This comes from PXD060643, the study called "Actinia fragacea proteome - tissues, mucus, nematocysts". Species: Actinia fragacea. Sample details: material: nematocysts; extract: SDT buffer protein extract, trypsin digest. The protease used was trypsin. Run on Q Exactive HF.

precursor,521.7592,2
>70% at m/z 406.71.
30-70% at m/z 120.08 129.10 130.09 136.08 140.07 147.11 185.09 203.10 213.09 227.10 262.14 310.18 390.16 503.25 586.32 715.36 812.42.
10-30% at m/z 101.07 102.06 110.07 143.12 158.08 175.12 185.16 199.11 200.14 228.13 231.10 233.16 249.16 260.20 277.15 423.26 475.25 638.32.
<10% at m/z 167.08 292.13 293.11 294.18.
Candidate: ETPEYIYK (prob. 99%)
PTMs: none; Elemental formula: C49H71N9O16; Mass error: +1.9 ppm; Backbone bonds with an ion: 6 of 7; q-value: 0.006; Measured neutral mass: 1041.504 Da
Annotated peaks: 147.11 -> y_1, 310.18 -> y_2, 423.26 -> y_3, 586.32 -> y_4, 715.36 -> y_5, 812.42 -> y_6, 406.71 -> y_6(2+), 231.10 -> b_2, 129.10 -> y_1-H2O, 130.09 -> y_1-NH3, 213.09 -> b_2-H2O, 102.06 -> a_1, 203.10 -> a_2, 199.11 -> internal TP, 227.10 -> internal PE, 249.16 -> internal YI-CO, 277.15 -> internal YI, 293.11 -> internal EY, 390.16 -> internal PEY, 503.25 -> internal PEYI, 136.08 -> imm Y